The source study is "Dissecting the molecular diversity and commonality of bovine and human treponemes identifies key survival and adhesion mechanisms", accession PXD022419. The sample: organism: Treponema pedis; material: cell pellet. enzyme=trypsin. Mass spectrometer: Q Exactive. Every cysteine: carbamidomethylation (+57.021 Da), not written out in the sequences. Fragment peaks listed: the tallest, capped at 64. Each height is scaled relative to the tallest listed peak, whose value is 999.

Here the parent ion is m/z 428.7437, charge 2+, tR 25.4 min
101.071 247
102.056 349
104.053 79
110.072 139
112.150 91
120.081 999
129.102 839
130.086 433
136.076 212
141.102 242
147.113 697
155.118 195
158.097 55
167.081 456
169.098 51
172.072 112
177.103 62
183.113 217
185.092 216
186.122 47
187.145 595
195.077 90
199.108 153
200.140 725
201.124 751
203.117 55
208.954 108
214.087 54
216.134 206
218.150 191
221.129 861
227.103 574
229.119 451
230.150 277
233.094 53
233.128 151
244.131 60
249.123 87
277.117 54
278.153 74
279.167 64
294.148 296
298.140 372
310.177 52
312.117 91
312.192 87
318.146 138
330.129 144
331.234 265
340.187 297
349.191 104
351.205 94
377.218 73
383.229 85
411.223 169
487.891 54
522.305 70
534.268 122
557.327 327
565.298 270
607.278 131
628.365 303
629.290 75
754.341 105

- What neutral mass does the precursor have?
  Result 855.473 Da; calc: (m/z − 1.00728) × 2.

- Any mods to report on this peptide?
  None to report.

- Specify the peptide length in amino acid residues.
  A total of 8 residues.

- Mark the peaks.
  - y1-H2O, 129.102
- a2, 201.124
- y2-H2O, 200.140
- y1, 147.113
- b2, 229.119
- y1-NH3, 130.086
- internal EAP, 298.140
- imm(E), 102.056
- y5, 557.327
- y6, 628.365
- internal PEI, 340.187
- y3, 331.234
- y2, 218.150
- internal APEI, 411.223
- y5^2, 279.167

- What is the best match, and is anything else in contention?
  VEAPEIAK (prob. 98%)

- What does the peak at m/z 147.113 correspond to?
  m/z: 147.113 | Ion: y1 | Description: the last residue (K), charge 1+

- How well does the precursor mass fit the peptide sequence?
  Calculated m/z: 428.7424; error: +3.1 ppm.